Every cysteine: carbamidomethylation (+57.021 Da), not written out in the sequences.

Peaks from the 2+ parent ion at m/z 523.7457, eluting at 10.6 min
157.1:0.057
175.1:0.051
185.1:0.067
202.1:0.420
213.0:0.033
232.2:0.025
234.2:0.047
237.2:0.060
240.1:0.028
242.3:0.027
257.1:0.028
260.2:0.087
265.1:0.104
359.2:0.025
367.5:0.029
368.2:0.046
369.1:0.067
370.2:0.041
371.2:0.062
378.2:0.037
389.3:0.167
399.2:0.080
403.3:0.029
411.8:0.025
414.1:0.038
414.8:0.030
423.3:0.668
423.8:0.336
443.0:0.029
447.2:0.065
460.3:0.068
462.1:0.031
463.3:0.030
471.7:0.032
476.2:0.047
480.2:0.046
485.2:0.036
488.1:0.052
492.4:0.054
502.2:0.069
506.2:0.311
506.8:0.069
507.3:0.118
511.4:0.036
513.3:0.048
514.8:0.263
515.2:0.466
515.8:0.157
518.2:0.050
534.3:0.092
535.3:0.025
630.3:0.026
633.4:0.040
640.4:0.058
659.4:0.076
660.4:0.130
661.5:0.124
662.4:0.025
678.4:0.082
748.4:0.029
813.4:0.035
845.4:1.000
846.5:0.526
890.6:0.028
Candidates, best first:
1. SNPDVYHSK | very high
PTMs: none
Elemental formula: C45H67N13O16
Calculated mass: 1045.4829 Da
Mass error: -5.8 ppm
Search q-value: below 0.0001
From protein: phosphoenolpyruvate carboxylase (AB1Y20_013305, A0AB34IN59)
Residues: 400-408
Neutral mass: 1045.477 Da
Residues the ladder does not order: S1-N2, S8-K9
What each peak is: b2-NH3 at 185.1 | b2 at 202.1 | y2 at 234.2 | y3 at 371.2 | b4 at 414.1 | y7^2+ at 423.3 | b5 at 513.3 | precursor-H2O^2+ at 515.2 | y4 at 534.3 | y4 13C at 535.3 | y5 at 633.4 | y6 at 748.4 | b7 at 813.4 | y7 at 845.4 | y7 13C at 846.5

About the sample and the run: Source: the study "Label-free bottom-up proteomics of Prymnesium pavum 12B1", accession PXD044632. The sample was sourced from Prymnesium parvum. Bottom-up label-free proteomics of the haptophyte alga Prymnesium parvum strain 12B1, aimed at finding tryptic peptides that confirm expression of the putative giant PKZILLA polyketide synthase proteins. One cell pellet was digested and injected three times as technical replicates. Experimental condition: strain: 12B1; material: lyophilized cell pellet; extract: tryptic peptides (urea/SDS lysate). Proteins were subjected to digestion with trypsin. Note that the data were acquired on Orbitrap Fusion with CID fragmentation. Fragment tolerance: 0.5 m/z.